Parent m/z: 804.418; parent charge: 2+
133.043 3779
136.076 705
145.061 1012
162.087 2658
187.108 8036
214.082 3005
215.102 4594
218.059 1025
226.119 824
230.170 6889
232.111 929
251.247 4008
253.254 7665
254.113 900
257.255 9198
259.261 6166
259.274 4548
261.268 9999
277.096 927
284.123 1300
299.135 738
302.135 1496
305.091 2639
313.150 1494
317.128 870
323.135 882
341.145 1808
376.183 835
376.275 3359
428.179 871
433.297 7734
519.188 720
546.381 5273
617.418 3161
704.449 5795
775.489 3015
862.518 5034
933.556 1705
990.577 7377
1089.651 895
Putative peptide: DVSGC[Carbamidomethyl]VGASASALGK[TMT6plex] 0.99
Modifications: carbamidomethylation on C5 and a TMT 6/10/11-plex tag on K15
Chemical formula: C63[13C]4H115N18[15N]O24S
Explained intensity: 58%
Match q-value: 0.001
Source protein: DUF4773 domain-containing protein (MGAL_10B088276, A0A8B6BMP2)
Position in protein: 482-496
Observed mass: 1606.821 Da
Residues the ladder does not order: D1-V2, G4-C5
Matched peaks: Imm-C(cam) = 133.043, int(SG) = 145.061, a2 = 187.108, b2 = 215.102, int(GC[Carbamidomethyl]) = 218.059, tag ion = 230.170, b3-H2O = 284.123, b3 = 302.135, int(SGC[Carbamidomethyl]) = 305.091, int(GC[Carbamidomethyl]V) = 317.128, b4-H2O = 341.145, y1 = 376.275, y2 = 433.297, b5 = 519.188, y3 = 546.381, y4 = 617.418, y5 = 704.449, y6 = 775.489, y7 = 862.518, y8 = 933.556, y9 = 990.577, y10 = 1089.651

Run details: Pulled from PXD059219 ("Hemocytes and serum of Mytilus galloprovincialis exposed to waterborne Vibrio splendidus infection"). Sample origin: Mytilus galloprovincialis. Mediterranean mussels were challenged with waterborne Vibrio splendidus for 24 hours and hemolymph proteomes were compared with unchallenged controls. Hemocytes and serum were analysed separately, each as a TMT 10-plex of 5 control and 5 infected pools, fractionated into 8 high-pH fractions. The sample: run type: fraction series; material: hemocytes; tmt mix: 5 control and 5 Vibrio splendidus infected pools; fraction: high pH fraction 3. Peptides were produced with trypsin as the protease. MS used: LTQ Orbitrap Elite.